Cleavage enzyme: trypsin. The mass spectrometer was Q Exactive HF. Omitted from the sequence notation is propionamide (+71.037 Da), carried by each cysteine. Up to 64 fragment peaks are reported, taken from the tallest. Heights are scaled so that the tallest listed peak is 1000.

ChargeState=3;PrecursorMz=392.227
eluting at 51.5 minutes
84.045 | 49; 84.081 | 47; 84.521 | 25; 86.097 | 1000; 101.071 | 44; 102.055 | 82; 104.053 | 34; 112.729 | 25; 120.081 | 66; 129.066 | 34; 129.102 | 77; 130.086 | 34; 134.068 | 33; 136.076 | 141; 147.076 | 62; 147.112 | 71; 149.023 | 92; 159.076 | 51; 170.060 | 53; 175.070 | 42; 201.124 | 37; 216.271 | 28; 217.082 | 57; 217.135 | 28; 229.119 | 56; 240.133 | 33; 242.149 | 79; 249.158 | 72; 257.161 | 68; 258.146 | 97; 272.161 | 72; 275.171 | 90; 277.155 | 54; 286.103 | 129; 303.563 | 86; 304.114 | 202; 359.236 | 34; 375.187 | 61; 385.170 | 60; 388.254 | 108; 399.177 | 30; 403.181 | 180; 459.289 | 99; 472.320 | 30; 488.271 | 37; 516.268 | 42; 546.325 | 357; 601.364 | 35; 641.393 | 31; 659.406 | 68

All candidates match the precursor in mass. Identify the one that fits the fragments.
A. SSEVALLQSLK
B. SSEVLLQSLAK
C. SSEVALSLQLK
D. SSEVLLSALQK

Result: D, SSEVLLSALQK.

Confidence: 0.99
Peak identities: imm E-18 at 84.045, imm K-17 at 84.081, imm L/I at 86.097, imm Q at 101.071, imm E at 102.055, y1-18 at 129.102, y1-17 at 130.086, a2 at 147.076, y1 at 147.112, SA internal at 159.076, b2 at 175.070, LS internal at 201.124, SE internal at 217.082, EV internal at 229.119, LQ internal at 242.149, y2-18 at 257.161, y2-17 at 258.146, LSA internal at 272.161, y2 at 275.171, b3-18 at 286.103, b3 at 304.114, a4 at 375.187, b4-18 at 385.170, y3 at 388.254, b4 at 403.181, y4 at 459.289, a5 at 488.271, b5 at 516.268, y5 at 546.325, y6-18 at 641.393, y6 at 659.406